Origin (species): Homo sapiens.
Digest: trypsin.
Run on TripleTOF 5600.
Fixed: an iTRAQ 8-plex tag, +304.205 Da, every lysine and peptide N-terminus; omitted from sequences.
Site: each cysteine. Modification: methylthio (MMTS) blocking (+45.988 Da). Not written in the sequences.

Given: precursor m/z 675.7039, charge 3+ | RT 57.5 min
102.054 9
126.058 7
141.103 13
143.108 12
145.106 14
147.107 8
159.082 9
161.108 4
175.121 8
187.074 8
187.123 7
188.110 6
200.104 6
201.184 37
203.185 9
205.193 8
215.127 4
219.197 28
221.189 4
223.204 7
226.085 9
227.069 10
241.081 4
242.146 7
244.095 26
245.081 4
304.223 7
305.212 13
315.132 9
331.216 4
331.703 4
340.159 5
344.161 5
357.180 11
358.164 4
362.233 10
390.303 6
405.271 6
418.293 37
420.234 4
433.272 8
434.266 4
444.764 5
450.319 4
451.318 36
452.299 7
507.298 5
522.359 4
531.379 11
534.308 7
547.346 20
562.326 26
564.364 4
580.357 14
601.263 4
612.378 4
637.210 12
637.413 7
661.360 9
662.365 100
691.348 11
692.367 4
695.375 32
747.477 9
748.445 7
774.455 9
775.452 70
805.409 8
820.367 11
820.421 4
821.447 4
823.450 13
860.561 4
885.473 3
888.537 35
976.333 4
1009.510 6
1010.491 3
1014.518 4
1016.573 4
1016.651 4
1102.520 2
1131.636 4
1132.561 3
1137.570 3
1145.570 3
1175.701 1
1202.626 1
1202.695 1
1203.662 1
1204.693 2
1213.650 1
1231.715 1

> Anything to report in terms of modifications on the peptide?
No modification to report.

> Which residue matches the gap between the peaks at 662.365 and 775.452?
Taking the difference yields 113.087, in agreement with leucine or isoleucine (L/I), residue mass 113.084.

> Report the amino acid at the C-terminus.
It is lysine (K).

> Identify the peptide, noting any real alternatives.
LEDLLQDAQDEK, 99%

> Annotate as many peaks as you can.
ion	m/z
b3	662.37
b4	775.45
b1	418.29
y1	451.32
b5	888.54
y3	695.38
b2	547.35
y2	580.36
intact tag	305.21
y4	823.45
QDA internal	315.13
imm(E)	102.05
a1	390.30
y6	1009.51
b6	1016.57
b7	1131.64
EDL internal	358.16
y7	1137.57